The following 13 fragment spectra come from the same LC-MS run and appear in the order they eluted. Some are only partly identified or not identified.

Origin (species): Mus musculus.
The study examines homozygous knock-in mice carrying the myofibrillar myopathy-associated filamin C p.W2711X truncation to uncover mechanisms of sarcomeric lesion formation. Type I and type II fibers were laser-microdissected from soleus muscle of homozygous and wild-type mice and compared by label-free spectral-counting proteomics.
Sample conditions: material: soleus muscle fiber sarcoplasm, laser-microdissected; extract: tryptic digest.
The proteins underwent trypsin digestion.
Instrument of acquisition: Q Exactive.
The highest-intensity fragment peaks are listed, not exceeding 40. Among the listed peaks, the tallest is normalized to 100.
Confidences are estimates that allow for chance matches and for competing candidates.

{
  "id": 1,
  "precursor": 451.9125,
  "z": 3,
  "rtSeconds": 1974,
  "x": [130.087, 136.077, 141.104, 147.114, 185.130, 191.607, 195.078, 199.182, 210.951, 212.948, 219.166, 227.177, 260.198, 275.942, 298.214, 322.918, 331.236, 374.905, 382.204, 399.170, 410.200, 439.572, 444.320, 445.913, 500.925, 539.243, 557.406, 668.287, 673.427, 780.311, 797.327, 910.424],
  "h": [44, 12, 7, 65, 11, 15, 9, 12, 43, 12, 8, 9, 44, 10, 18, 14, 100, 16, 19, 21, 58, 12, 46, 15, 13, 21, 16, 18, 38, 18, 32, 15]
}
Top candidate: KKEEEELIALK and an aluminium ion in place of three protons (+23.958 Da), position not fixed by the fragments (probable, 90%)
Annotation: [(147.114, "y1"), (260.198, "y2"), (331.236, "y3"), (444.320, "y4"), (557.406, "y5"), (410.200, "b3"), (539.243, "b4"), (668.287, "b5"), (797.327, "b6"), (399.170, "b6++"), (130.087, "y1-NH3"), (780.311, "b6-NH3"), (382.204, "a3"), (445.913, "parent-H2O+++"), (185.130, "int(IA)"), (199.182, "int(LI-CO)"), (227.177, "int(LI)"), (298.214, "int(LIA)")]

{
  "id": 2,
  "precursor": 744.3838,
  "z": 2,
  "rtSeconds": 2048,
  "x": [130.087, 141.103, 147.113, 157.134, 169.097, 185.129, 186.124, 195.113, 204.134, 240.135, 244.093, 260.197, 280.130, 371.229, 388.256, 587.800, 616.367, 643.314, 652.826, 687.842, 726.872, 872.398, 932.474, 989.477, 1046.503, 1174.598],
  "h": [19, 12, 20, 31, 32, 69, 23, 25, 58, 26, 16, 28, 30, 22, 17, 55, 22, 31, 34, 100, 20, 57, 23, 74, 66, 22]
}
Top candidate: IAEKDE[+57.0215]EIDQLK (outside chance, 20%); IAEKDEE[+57.0215]IDQLK (outside chance, 20%); IAEK[+57.0215]DEEIDQLK (outside chance, 20%); IAEKD[+57.0215]EEIDQLK (outside chance, 15%)
Annotation (best match): [(147.113, "y1"), (260.197, "y2"), (388.256, "y3"), (616.367, "y5"), (1046.503, "y8"), (1174.598, "y9"), (587.800, "y9++"), (687.842, "y11++"), (185.129, "b2"), (872.398, "b7"), (130.087, "y1-NH3"), (371.229, "y3-NH3"), (643.314, "y10-H2O++"), (157.134, "a2"), (244.093, "int(DQ)")]

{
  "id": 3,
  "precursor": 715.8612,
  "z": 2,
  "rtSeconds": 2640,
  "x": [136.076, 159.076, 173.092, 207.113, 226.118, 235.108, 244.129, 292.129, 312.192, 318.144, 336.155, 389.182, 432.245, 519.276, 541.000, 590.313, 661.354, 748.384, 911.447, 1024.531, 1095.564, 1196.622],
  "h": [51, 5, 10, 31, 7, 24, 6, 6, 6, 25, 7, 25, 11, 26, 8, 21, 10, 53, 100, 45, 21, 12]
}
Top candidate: YATALYSAASK[+27.9949]EK (probable, 85%)
Source protein: ATP synthase peripheral stalk subunit OSCP, mitochondrial (Atp5po, Q9DB20)
Protein positions: 41-53
Annotation: [(432.245, "y3"), (519.276, "y4"), (590.313, "y5"), (661.354, "y6"), (748.384, "y7"), (911.447, "y8"), (1024.531, "y9"), (1095.564, "y10"), (1196.622, "y11"), (235.108, "b2"), (336.155, "b3"), (318.144, "b3-H2O"), (389.182, "b4-H2O"), (207.113, "a2"), (159.076, "int(SA)"), (173.092, "int(AT)"), (226.118, "int(SK[+27.9949]-H2O)"), (244.129, "int(SK[+27.9949])"), (136.076, "immonium Y")]

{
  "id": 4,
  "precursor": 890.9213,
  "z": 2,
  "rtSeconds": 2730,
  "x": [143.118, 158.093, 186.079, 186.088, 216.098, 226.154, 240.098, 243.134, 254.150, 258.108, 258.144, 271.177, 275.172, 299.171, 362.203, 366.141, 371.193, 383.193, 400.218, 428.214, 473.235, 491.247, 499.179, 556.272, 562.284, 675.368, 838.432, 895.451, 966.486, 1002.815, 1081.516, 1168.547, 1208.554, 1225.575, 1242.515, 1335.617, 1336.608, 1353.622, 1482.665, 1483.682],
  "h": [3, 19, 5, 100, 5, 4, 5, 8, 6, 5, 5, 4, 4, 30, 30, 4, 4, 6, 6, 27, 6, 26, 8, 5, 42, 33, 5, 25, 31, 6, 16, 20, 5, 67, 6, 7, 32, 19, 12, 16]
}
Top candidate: [+57.0215]-AGLEQGSDAGYLAESQK (favoured, 70%)
Annotation: [(275.172, "y2"), (362.203, "y3"), (491.247, "y4"), (562.284, "y5"), (675.368, "y6"), (838.432, "y7"), (895.451, "y8"), (966.486, "y9"), (1081.516, "y10"), (1168.547, "y11"), (1225.575, "y12"), (1353.622, "y13"), (1482.665, "y14"), (186.088, "b2"), (299.171, "b3"), (428.214, "b4"), (556.272, "b5"), (258.144, "y2-NH3"), (473.235, "y4-H2O"), (1335.617, "y13-H2O"), (1336.608, "y13-NH3"), (158.093, "a2"), (271.177, "a3"), (400.218, "a4"), (216.098, "int(SQ)"), (240.098, "int(EQ-H2O)"), (243.134, "int(LE)"), (258.108, "int(EQ)"), (371.193, "int(LEQ)")]

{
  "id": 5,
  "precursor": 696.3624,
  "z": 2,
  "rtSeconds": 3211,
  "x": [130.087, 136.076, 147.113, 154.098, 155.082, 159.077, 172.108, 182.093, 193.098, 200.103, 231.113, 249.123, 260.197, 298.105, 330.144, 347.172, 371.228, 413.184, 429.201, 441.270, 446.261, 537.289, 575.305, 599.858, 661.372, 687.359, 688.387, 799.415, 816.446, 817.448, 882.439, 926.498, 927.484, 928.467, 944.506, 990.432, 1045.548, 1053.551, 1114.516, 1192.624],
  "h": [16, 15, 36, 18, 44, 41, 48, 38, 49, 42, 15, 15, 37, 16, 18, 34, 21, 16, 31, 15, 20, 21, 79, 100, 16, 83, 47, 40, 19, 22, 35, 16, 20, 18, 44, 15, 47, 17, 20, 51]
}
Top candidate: QAFTQQIEE[+57.0215]LK (uncertain, 60%); QAFTQQIE[+57.0215]ELK (outside chance, 15%)
Annotation (best match): [(147.113, "y1"), (260.197, "y2"), (446.261, "y3"), (575.305, "y4"), (688.387, "y5"), (816.446, "y6"), (944.506, "y7"), (1045.548, "y8"), (1192.624, "y9"), (200.103, "b2"), (347.172, "b3"), (130.087, "y1-NH3"), (926.498, "y7-H2O"), (927.484, "y7-NH3"), (182.093, "b2-H2O"), (330.144, "b3-NH3"), (799.415, "b7-H2O"), (1114.516, "b9-H2O"), (172.108, "a2"), (687.359, "parent-H2O++"), (231.113, "int(FT-H2O)"), (249.123, "int(FT)"), (429.201, "int(IEE[+57.0215])")]

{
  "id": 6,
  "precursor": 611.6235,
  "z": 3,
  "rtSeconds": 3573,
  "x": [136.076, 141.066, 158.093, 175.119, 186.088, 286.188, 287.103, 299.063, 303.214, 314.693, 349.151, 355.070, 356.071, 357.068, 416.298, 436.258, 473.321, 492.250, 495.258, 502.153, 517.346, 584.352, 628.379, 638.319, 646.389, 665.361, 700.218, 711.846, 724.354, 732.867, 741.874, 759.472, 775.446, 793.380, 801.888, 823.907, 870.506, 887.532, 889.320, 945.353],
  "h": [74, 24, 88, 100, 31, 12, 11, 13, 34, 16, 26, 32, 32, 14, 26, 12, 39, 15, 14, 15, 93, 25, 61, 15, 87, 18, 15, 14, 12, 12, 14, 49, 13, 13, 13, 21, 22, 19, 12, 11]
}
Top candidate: NAYEESLDQLETLKR with an aluminium ion in place of three protons (+23.958 Da) (unlocalised) (probable, 90%)
Annotation: [(175.119, "y1"), (303.214, "y2"), (416.298, "y3"), (517.346, "y4"), (646.389, "y5"), (759.472, "y6"), (887.532, "y7"), (186.088, "b2"), (349.151, "b3"), (502.153, "b4"), (286.188, "y2-NH3"), (628.379, "y5-H2O"), (314.693, "y5-H2O++"), (870.506, "y7-NH3"), (700.218, "b6-H2O"), (158.093, "a2"), (136.076, "immonium Y")]

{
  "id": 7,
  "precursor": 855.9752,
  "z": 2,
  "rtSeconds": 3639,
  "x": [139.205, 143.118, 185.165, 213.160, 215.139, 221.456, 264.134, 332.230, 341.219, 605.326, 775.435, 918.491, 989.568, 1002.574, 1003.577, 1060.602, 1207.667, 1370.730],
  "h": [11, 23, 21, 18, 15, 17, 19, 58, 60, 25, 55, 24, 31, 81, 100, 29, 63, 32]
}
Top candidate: VIQYFATIAVTGDK[+57.0215]K (favoured, 70%)
Annotation: [(332.230, "y2"), (605.326, "y5"), (775.435, "y7"), (989.568, "y9"), (1060.602, "y10"), (1370.730, "y12"), (213.160, "b2"), (341.219, "b3"), (1207.667, "b11"), (185.165, "a2"), (215.139, "int(TI)")]

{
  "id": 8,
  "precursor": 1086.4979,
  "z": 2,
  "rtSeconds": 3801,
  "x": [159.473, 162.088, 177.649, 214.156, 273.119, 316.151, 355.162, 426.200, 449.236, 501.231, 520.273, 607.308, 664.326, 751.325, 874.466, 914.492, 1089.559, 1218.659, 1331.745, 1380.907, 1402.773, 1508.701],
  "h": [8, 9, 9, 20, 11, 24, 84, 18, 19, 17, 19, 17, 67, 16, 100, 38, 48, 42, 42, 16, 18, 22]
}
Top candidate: [+27.9949]-SLSGQYSC[+57.0215]TATNPIGSASSGAK (uncertain, 40%)
Annotation: [(449.236, "y5"), (520.273, "y6"), (607.308, "y7"), (664.326, "y8"), (874.466, "y10"), (1089.559, "y12"), (1508.701, "y16"), (316.151, "b3"), (501.231, "b5"), (751.325, "b7"), (355.162, "b4-H2O"), (273.119, "int(SGQ)")]

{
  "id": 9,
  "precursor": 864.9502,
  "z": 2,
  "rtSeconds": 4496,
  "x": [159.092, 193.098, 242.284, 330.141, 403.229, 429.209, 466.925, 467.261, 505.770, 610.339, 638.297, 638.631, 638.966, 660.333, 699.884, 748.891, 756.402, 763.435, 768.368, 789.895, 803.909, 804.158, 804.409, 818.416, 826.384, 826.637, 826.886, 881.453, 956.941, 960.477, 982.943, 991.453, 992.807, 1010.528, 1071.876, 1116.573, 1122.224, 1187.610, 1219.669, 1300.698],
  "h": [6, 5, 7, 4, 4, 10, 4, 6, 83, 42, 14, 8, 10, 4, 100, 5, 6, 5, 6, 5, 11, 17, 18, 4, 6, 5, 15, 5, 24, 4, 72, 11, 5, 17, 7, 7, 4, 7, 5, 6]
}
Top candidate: [+57.0215]-GTNVIAGVWLEEAGQK (outside chance, 35%)
Annotation: [(403.229, "y4"), (960.477, "y8"), (1116.573, "y10"), (1187.610, "y11"), (1300.698, "y12"), (330.141, "b3"), (429.209, "b4"), (748.891, "y14-NH3++"), (159.092, "immonium W")]

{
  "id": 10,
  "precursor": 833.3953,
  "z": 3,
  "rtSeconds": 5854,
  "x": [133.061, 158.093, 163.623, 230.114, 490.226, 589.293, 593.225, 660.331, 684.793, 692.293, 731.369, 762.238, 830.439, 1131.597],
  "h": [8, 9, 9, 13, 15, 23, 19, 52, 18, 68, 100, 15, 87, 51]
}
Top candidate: [+57.0215]-TASEM[+15.9949]VLADDNFSTIVAAVEEGR (outside chance, 35%)
Annotation: [(490.226, "y4"), (589.293, "y5"), (660.331, "y6"), (731.369, "y7"), (830.439, "y8"), (1131.597, "y11"), (230.114, "b2"), (593.225, "b5"), (692.293, "b6"), (158.093, "y1-NH3")]

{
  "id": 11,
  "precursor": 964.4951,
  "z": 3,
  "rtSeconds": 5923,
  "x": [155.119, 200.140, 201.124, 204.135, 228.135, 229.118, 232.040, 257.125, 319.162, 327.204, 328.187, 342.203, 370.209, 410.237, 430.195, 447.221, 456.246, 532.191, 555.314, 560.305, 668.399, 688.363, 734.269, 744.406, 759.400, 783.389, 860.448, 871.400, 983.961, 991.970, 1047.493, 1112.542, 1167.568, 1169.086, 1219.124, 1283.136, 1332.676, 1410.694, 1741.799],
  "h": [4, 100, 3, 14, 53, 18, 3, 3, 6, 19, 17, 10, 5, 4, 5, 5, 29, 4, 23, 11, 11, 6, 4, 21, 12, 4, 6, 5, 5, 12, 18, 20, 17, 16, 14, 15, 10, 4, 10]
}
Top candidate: [+57.0215]-GLVEVIIQQLSEDDKGSYTAQLQDGK (favoured, 70%)
Annotation: [(204.135, "y2"), (319.162, "y3"), (447.221, "y4"), (560.305, "y5"), (688.363, "y6"), (759.400, "y7"), (860.448, "y8"), (1167.568, "y11"), (1410.694, "y13"), (1741.799, "y16"), (871.400, "y16++"), (991.970, "y18++"), (1112.542, "y20++"), (1169.086, "y21++"), (1283.136, "y23++"), (1332.676, "y24++"), (228.135, "b2"), (327.204, "b3"), (456.246, "b4"), (555.314, "b5"), (668.399, "b6"), (430.195, "y4-NH3"), (1047.493, "y19-NH3++"), (200.140, "a2"), (201.124, "int(LS)"), (229.118, "int(VE)"), (257.125, "int(QQ)"), (328.187, "int(VEV)"), (342.203, "int(LVE)"), (370.209, "int(IQQ)")]

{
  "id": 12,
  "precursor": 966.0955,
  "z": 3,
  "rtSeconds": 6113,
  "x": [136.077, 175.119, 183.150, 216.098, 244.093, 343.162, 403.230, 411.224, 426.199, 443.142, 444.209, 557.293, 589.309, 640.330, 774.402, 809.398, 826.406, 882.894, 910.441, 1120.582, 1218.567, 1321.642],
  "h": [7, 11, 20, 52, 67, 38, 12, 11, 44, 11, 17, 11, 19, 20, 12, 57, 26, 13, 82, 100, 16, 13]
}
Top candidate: [+57.0215]-DAVTLTWC[+57.0215]EPDDDGGSPITGYWVER (uncertain, 40%)
Annotation: [(175.119, "y1"), (403.230, "y3"), (589.309, "y4"), (809.398, "y6"), (910.441, "y7"), (1120.582, "y9"), (244.093, "b2"), (343.162, "b3"), (444.209, "b4"), (557.293, "b5"), (426.199, "b4-H2O"), (640.330, "b6-H2O"), (826.406, "b7-H2O"), (216.098, "a2"), (443.142, "int(PDDD)"), (136.077, "immonium Y")]

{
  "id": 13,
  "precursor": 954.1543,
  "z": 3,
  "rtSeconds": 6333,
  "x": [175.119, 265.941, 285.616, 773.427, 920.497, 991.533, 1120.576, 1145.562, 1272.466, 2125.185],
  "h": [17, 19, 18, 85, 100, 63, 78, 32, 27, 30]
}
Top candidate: M[+15.9949]QGTLEDQIISANPLLEAFGNAK[+27.9949]TVR (outside chance, 35%)
Annotation: [(175.119, "y1"), (773.427, "y7"), (920.497, "y8"), (991.533, "y9"), (1120.576, "y10"), (1145.562, "b10")]